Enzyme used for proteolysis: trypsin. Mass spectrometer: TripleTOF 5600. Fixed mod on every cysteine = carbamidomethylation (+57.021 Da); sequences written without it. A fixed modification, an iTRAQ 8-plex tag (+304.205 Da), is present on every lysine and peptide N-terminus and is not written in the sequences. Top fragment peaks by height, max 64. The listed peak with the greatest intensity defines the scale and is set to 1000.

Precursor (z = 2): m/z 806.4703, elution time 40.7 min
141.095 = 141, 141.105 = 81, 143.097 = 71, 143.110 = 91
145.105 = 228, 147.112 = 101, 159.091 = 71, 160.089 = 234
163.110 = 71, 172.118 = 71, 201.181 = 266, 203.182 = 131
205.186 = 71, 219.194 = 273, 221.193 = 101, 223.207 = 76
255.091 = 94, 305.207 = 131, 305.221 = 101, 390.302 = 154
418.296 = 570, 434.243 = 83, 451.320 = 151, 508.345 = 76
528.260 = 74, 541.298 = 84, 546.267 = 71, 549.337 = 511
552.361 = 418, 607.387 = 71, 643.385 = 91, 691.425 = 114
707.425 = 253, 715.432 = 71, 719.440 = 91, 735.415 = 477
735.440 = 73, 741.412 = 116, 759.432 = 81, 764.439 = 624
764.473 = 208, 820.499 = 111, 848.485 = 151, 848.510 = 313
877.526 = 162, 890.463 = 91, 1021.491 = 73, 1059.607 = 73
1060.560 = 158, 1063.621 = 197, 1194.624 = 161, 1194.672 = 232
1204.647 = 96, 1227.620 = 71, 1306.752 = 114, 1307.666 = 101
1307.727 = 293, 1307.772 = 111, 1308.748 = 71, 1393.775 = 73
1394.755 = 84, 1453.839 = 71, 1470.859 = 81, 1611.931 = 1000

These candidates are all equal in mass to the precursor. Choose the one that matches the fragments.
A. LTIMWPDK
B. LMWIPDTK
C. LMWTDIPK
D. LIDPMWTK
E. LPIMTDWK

The answer is LMWIPDTK, option B.

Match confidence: secure, 99%
Identified fragments:
m/z 451.320: y1
m/z 552.361: y2
m/z 764.439: y4
m/z 877.526: y5
m/z 1063.621: y6
m/z 1194.672: y7
m/z 418.296: b1
m/z 549.337: b2
m/z 735.415: b3
m/z 848.510: b4
m/z 1060.560: b6
m/z 390.302: a1
m/z 707.425: a3
m/z 820.499: a4
m/z 1611.931: precursor
m/z 528.260: MWIP internal
m/z 159.091: Imm-W